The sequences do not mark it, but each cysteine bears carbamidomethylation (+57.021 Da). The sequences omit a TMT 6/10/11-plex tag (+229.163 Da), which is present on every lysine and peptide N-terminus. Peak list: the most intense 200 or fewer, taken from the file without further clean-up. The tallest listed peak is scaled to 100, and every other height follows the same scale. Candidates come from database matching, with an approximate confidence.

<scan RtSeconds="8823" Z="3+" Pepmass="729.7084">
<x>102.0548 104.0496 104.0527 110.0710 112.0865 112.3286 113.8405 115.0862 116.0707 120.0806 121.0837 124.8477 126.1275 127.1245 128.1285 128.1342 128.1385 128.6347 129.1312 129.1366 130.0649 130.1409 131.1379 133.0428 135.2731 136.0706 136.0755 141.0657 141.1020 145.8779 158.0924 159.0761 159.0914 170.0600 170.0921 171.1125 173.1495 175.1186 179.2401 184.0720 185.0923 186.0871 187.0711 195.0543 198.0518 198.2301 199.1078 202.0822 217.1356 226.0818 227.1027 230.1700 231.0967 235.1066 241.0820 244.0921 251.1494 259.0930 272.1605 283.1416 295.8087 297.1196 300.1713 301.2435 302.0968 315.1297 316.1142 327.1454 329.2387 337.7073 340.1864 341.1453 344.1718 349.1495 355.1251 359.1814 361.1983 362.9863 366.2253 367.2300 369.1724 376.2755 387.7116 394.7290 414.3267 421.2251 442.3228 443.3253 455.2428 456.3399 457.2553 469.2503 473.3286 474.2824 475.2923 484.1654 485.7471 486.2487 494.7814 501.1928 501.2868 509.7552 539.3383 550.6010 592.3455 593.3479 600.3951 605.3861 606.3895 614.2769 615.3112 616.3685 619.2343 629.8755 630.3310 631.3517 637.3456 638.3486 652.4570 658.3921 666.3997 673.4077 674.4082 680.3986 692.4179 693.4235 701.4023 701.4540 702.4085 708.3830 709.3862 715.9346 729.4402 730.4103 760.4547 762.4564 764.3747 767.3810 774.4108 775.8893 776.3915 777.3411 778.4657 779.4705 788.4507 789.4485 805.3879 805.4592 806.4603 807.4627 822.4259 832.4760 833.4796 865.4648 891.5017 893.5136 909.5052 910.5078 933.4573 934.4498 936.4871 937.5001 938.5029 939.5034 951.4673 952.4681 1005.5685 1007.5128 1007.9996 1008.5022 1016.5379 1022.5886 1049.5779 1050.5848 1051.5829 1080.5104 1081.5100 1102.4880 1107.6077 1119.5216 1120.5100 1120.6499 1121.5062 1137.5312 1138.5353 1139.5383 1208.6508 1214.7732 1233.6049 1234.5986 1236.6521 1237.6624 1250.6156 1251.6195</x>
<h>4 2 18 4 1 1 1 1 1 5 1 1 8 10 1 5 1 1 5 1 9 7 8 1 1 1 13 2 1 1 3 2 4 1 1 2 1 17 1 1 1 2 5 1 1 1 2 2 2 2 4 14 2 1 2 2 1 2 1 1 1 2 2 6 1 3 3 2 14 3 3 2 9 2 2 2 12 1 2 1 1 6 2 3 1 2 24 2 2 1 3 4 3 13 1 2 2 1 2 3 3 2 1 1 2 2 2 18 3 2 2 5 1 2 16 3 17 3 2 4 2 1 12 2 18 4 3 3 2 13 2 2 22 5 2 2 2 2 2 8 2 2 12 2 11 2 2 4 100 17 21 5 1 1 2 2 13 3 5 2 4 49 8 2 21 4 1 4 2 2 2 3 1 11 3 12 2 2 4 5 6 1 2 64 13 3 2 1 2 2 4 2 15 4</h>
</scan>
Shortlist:
#1 VLYSNMLGEENAYLWR | 99%
Modified residues: only the fixed ones; Theoretical neutral mass: 2186.1033 Da; Explained intensity: 74%; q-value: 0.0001; Source protein: Solute carrier family 25 member 3 (SLC25A3, A0ABI7Z7D7); Species: Felis catus; Measured neutral mass: 2186.103 Da
Peak annotations:
102.05,E immonium
104.05,M immonium
112.09,R-17 immonium
126.13,reporter ion
127.12,reporter ion
128.13,reporter ion
128.13,reporter ion
128.14,reporter ion
129.13,reporter ion
129.14,reporter ion
130.14,reporter ion
131.14,reporter ion
136.08,Y immonium
158.09,y1-17
159.08,int. GE-28
159.09,W immonium
171.11,int. LG
175.12,y1
184.07,int. SN-18
186.09,int. NA
187.07,int. GE
202.08,int. SN
226.08,int. EN-18
230.17,intact tag
231.10,int. EE-28
235.11,int. AY
241.08,int. EE-18
244.09,int. EN
259.09,int. EE
297.12,int. ENA-18
300.17,int. LW
301.24,a1
315.13,int. ENA
316.11,int. GEE
329.24,b1
344.17,y2-17
349.15,int. NAY
361.20,y2
414.33,a2
442.32,b2
443.33,b2 iso1
457.26,y3-17
474.28,y3
605.39,b3
606.39,b3 iso1
637.35,y4
638.35,y4 iso1
674.41,b4-18
692.42,b4
693.42,b4 iso1
708.38,y5
709.39,y5 iso1
778.47,a5
779.47,a5 iso1
788.45,b5-18
789.45,b5-18 iso1
806.46,b5
807.46,b5 iso1
822.43,y6
909.51,a6
910.51,a6 iso1
933.46,y7-18
937.50,b6
938.50,b6 iso1
939.50,b6 iso2
951.47,y7
952.47,y7 iso1
1022.59,a7
1050.58,b7
1051.58,b7 iso1
1080.51,y8
1081.51,y8 iso1
1107.61,b8
1119.52,y9-18
1120.51,y9-17
1121.51,y9-17 iso1
1137.53,y9
1138.54,y9 iso1
1139.54,y9 iso2
1208.65,a9
1236.65,b9
1237.66,b9 iso1
1250.62,y10
1251.62,y10 iso1

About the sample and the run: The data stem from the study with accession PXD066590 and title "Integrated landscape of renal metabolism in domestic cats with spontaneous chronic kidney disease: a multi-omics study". The sample analysed here came from Felis catus. Sample conditions: material: kidney medulla. The proteins underwent trypsin digestion. The instrument used was Orbitrap Fusion Lumos.